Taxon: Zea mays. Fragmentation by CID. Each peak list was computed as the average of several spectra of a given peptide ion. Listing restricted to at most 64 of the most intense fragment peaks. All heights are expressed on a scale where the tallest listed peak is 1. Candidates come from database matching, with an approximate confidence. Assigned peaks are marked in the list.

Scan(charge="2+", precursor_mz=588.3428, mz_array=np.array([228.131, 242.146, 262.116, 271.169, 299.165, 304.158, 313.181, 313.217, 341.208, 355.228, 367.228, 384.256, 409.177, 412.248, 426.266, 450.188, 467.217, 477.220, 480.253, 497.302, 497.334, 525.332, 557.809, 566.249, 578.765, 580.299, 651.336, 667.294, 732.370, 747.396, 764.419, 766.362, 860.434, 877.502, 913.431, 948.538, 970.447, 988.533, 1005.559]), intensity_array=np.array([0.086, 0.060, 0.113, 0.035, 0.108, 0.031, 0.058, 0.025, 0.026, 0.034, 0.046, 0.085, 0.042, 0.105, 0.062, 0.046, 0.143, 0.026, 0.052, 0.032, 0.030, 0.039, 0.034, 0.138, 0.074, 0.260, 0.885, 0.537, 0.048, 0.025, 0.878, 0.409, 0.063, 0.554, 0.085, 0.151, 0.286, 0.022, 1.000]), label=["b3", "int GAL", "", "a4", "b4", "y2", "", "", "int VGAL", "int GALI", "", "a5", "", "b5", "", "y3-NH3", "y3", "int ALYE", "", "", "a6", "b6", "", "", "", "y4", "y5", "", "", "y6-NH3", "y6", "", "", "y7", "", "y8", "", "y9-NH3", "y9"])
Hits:
* AVGALIALYER (0.99)
Modifications: none
Molecular formula: C54H90N14O15
Monoisotopic mass: 1174.6710 Da
Explained intensity: 69%
Bond coverage: 8 of 10